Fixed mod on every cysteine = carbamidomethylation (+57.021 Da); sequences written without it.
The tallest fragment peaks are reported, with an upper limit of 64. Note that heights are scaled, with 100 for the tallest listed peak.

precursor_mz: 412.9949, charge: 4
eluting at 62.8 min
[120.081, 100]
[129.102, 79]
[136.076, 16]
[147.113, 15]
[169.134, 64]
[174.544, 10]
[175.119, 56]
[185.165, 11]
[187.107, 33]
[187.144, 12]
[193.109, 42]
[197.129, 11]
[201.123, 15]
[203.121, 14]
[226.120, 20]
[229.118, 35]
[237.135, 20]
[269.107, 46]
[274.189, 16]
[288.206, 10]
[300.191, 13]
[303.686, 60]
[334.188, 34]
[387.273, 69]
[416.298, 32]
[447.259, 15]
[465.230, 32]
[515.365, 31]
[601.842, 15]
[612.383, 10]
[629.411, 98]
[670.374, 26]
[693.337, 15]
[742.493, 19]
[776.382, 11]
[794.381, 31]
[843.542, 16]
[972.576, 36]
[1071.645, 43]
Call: IPVHMVETINKLVR [high]
Chemical formula: C74H129N21O19S; Monoisotopic mass: 1647.9494 Da; Precursor error: +0.6 ppm; Share of listed intensity explained: 43%; Taxon: Streptococcus mutans; Measured neutral mass: 1647.950 Da; Residues the ladder does not order: I1-V3
Matched peaks:
  629.411 y5
  387.273 y3
  175.119 y1
  1071.645 y9
  972.576 y8
  334.188 int. PVH
  465.230 int. PVHM
  515.365 y4
  670.374 y11(2+)
  742.493 y6
  274.189 y2
  843.542 y7
  601.842 y10(2+)
  447.259 y11(3+)
  693.337 int. PVHMVE
  612.383 y5-NH3

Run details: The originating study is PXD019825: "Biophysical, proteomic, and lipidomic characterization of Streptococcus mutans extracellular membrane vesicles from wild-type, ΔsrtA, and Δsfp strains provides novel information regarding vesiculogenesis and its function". The sample analysed here came from Streptococcus mutans serotype C. The sample: material: cytoplasmic membrane; medium: Terleckyj defined medium; genotype: wild type. Cleaved with trypsin. The instrument was Q Exactive HF.